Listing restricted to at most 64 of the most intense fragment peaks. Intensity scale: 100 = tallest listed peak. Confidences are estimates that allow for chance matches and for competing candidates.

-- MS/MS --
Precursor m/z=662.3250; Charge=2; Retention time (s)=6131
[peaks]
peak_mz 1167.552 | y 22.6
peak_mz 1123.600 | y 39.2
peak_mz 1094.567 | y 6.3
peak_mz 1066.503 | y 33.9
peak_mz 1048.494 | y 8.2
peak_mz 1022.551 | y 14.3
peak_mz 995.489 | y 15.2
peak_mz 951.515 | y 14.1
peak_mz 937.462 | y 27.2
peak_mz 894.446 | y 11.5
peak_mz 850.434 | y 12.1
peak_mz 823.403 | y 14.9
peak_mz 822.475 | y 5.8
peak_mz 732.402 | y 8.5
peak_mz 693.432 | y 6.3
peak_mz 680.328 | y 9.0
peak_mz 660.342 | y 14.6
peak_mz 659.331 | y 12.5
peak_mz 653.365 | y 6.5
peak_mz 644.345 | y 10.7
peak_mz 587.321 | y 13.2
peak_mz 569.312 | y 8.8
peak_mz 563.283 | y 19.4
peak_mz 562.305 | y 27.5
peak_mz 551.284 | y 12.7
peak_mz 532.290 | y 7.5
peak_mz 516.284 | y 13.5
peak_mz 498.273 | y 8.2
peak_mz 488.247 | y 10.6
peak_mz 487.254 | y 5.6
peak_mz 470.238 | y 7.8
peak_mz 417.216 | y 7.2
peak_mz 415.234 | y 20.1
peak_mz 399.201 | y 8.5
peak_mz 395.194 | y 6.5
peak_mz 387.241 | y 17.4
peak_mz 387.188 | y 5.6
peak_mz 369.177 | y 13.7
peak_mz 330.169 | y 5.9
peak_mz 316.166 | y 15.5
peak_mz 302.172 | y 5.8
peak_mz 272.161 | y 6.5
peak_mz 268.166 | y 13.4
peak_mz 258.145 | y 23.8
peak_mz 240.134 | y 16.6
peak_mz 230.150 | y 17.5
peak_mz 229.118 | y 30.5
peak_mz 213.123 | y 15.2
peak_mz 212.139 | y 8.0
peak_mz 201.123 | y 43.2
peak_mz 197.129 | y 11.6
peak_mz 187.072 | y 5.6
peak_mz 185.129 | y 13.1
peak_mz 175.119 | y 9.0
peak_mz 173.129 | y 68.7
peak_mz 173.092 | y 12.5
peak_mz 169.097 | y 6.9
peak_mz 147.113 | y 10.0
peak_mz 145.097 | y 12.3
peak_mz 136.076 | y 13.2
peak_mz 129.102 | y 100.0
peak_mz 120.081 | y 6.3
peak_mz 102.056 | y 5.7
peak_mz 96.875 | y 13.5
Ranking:
1. [+57.0215]-VTESGLEFQEK [0.80]
Observed mass: 1322.635 Da
Fragment matches: 102.056 is E immonium | 120.081 is F immonium | 129.102 is a_1 | 147.113 is y_1 | 230.150 is a_2 | 240.134 is b_2-H2O | 258.145 is b_2 | 369.177 is b_3-H2O | 387.188 is b_3 | 551.284 is y_4 | 680.328 is y_5 | 850.434 is y_7 | 937.462 is y_8 | 1048.494 is b_9 | 1066.503 is y_9 | 1167.552 is y_10

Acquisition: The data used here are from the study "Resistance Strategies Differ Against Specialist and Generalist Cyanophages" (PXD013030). Conditions of this sample: organism: Synechococcus; treatment: cyanophage infection. The protease used was trypsin. The measurements used Q Exactive as the mass spectrometer and HCD for fragmentation.